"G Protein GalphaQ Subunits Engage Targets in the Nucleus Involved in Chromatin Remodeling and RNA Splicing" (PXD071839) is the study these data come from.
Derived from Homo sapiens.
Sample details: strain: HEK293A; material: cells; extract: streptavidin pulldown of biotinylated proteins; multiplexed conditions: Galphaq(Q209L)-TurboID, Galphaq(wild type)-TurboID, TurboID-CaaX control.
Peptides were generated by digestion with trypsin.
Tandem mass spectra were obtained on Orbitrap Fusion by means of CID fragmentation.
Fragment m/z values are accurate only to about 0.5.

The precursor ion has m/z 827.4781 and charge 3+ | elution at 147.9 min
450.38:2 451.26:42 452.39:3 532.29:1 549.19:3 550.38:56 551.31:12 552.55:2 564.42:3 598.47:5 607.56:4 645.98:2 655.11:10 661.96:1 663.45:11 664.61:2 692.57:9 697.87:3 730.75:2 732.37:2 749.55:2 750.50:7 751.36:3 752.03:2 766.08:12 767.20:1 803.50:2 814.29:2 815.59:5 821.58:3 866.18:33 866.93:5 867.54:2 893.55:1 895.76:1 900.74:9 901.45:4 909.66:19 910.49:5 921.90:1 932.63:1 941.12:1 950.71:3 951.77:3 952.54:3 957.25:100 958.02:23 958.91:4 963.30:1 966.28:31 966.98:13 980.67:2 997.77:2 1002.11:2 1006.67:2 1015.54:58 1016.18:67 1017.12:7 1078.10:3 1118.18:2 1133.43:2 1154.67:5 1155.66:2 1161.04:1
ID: (tmtpro)-DIIHTIESLGFEASLVK(tmtpro)
Estimated confidence: almost certain, 99%
PTMs: a TMTpro tag on the N-terminus and a TMTpro tag on K17
Theoretical neutral mass: 2479.4183 Da
Error: -2.4 ppm
Matched intensity: 69%
Backbone bonds with an ion: 9 of 16
Source protein: Copper-transporting ATPase 1 (ATP7A, Q04656)
Position in protein: 617-633
Protein's organism: Homo sapiens
What each peak is: 957.25 is b_15-H2O 2+ | 1015.54 is b_16 2+ | 550.38 is y_2 | 451.26 is y_1 | 866.18 is b_13 2+ | 966.28 is b_15 2+ | 909.66 is b_14 2+ | 766.08 is b_11 2+ | 551.31 is y_2 iso1 | 663.45 is y_3 | 655.11 is b_9-H2O 2+ | 900.74 is b_14-H2O 2+ | 692.57 is b_10 2+ | 750.50 is y_4 | 1154.67 is y_8 | 607.56 is b_8 2+ | 452.39 is y_1 iso1 | 821.58 is y_5 | 950.71 is y_6 | 751.36 is y_4 iso1 | 664.61 is y_3 iso1 | 1006.67 is b_16-H2O 2+ | 1155.66 is y_8 iso1